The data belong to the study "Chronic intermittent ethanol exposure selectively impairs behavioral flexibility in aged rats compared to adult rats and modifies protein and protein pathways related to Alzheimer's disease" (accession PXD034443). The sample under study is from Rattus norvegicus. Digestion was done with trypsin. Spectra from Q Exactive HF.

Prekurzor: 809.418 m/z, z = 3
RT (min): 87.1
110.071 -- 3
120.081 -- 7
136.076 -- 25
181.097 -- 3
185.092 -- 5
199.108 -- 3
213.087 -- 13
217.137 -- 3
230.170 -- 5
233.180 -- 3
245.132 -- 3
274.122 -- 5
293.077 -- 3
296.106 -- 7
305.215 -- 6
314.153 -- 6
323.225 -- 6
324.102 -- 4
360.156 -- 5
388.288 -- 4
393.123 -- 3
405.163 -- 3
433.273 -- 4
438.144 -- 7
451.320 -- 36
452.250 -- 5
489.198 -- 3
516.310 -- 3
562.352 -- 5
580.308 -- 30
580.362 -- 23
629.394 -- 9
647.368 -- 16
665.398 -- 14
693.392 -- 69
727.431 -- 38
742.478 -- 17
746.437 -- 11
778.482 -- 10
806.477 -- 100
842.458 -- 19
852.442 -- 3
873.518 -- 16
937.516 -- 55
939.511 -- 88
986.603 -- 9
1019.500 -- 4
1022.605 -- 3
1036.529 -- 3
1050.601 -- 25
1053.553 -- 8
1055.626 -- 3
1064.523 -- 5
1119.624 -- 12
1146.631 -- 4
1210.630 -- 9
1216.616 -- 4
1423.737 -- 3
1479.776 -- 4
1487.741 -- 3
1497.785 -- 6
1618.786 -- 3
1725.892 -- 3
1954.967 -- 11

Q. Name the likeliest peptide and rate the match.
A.
  [+304.2071]-M[+15.9949]QLIMLC[+57.0215]YNPDFEK[+304.2071] (0.99)

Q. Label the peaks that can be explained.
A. b4 = 806.477 | y5 = 939.511 | b3 = 693.392 | b5 = 937.516 | y3 = 727.431 | y1 = 451.320 | b2 = 580.308 | b6 = 1050.601 | imm(Y) = 136.076 | y2 = 580.362 | y4 = 842.458 | b4-CH4SO = 742.478 | b5-CH4SO = 873.518 | a3 = 665.398 | internal PD = 213.087 | a4 = 778.482 | b6-CH4SO = 986.603 | b3-CH4SO = 629.394 | b7 = 1210.630 | y6 = 1053.553 | internal C[+57.0215]Y-CO = 296.106 | internal C[+57.0215]YN = 438.144 | imm(F) = 120.081 | tag ion = 305.215 | y2-H2O = 562.352 | internal LC[+57.0215] = 274.122 | internal PD-CO = 185.092 | internal PDF = 360.156 | b1 = 452.250 | internal C[+57.0215]Y = 324.102 | y7 = 1216.616 | b7-CH4SO = 1146.631 | internal IM = 245.132 | internal MLC[+57.0215] = 405.163 | internal PDFE = 489.198 | y6-NH3 = 1036.529 | b9-CH4SO = 1423.737 | internal IM-CO = 217.137 | b2-CH4SO = 516.310 | b9 = 1487.741 | a6 = 1022.605